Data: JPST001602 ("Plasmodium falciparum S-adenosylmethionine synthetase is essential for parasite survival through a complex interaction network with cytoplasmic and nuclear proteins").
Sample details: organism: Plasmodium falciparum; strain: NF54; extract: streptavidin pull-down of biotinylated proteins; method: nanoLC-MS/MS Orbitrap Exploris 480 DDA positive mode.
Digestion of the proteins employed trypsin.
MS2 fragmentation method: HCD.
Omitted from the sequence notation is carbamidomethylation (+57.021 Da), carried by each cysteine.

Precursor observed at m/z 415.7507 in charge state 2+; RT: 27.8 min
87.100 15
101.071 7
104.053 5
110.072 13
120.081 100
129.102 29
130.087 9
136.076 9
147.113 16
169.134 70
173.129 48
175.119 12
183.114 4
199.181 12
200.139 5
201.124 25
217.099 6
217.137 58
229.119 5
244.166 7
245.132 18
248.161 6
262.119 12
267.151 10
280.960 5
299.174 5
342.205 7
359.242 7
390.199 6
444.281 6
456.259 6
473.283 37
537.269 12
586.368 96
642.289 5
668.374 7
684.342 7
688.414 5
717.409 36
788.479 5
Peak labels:
175.12 y1 +R
359.24 y3 +AL
473.28 y4 +N
586.37 y5 +I
717.41 y6 +M
245.13 b2 +LM
456.26 y4-NH3
217.14 a2
299.17 internal-INA
104.05 imm(M)
Best hit: LMINALR
Confidence in the match: 99%
Formula: C36H67N11O9S; Precursor mass error: +3.0 ppm; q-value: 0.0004